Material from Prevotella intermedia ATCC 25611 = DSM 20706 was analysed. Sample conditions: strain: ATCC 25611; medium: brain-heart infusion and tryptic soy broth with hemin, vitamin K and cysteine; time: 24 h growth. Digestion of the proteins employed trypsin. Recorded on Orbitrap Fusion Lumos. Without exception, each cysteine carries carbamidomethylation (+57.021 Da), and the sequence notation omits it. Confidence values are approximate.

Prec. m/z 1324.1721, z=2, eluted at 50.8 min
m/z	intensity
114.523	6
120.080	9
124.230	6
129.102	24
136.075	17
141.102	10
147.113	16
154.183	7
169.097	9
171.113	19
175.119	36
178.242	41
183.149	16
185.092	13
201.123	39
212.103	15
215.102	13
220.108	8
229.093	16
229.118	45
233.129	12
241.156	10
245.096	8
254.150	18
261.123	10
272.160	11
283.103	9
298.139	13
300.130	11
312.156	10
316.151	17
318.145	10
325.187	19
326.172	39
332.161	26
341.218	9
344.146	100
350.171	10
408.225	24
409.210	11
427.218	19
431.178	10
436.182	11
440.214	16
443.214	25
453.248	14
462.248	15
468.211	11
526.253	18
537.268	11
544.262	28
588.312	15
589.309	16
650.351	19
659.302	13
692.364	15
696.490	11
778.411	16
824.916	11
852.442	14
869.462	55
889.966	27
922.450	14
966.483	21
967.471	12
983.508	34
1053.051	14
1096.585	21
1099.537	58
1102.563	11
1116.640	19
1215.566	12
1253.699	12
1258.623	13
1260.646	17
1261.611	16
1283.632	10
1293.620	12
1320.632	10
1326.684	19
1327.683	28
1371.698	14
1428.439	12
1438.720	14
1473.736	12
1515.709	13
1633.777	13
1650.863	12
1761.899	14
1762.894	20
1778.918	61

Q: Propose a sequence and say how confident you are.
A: DLDVTPIDPNLQTEINPNHLFNK (almost certain, 99%)

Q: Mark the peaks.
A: Imm-F (120.080) | y1-H2O (129.102) | y1 (147.113) | a2 (201.123) | b2 (229.118) | a3 (316.151) | PNL internal (325.187) | PID internal (326.172) | b3 (344.146) | y3 (408.225) | TPID internal (427.218) | IDPN internal (440.214) | b4 (443.214) | PNLQ internal (453.248) | PNHL internal (462.248) | b5-H2O (526.253) | PIDPN internal (537.268) | b5 (544.262) | PIDPNL internal (650.351) | y7-NH3 (852.442) | y7 (869.462) | y15^2 (889.966) | b9 (966.483) | y8 (983.508) | y9 (1096.585) | y11 (1326.684) | y11+i (1327.683) | y15-NH3 (1761.899) | y15-NH3+i (1762.894) | y15 (1778.918)